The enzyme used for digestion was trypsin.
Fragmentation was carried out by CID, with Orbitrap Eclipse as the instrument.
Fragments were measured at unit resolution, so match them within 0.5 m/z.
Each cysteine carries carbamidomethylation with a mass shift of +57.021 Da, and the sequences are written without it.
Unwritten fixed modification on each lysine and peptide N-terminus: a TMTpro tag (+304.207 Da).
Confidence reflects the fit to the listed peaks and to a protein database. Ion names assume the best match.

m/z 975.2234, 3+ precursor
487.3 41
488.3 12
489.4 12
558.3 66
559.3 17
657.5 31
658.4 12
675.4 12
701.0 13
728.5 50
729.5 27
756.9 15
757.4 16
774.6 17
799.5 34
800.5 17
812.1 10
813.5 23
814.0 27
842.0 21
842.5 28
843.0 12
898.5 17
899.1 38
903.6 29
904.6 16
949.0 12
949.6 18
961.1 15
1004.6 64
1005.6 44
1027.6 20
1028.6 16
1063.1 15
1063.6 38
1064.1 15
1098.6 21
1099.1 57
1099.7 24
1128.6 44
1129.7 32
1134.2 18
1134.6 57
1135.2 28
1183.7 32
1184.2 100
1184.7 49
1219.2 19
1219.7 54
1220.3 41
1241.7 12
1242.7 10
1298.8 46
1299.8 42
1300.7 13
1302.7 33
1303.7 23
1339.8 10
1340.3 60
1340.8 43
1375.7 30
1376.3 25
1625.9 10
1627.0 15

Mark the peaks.
487.3 (y4); 558.3 (y5); 657.5 (y6); 728.5 (y7); 799.5 (y8); 1027.6 (y10); 1128.6 (y11); 1241.7 (y12); 1298.8 (y13); 489.4 (b2); 675.4 (b3); 774.6 (b4); 903.6 (b5); 1004.6 (b6); 1302.7 (b9); 1625.9 (b12); 813.5 (b12++); 842.0 (b13++); 898.5 (b14++); 949.0 (b15++); 1063.1 (b17++); 1099.1 (b18++); 1134.2 (b19++); 1183.7 (b20++); 1219.2 (b21++); 1339.8 (b23++); 1375.7 (b24++); 488.3 (y4 M+1); 559.3 (y5 M+1); 658.4 (y6 M+1); 729.5 (y7 M+1); 800.5 (y8 M+1); 904.6 (b5 M+1); 1005.6 (b6 M+1); 1028.6 (y10 M+1); 1129.7 (y11 M+1); 1242.7 (y12 M+1); 1299.8 (y13 M+1); 1303.7 (b9 M+1)

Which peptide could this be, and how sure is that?
1. AIWVETPSNPLLGITDIAAVAQIAR	99%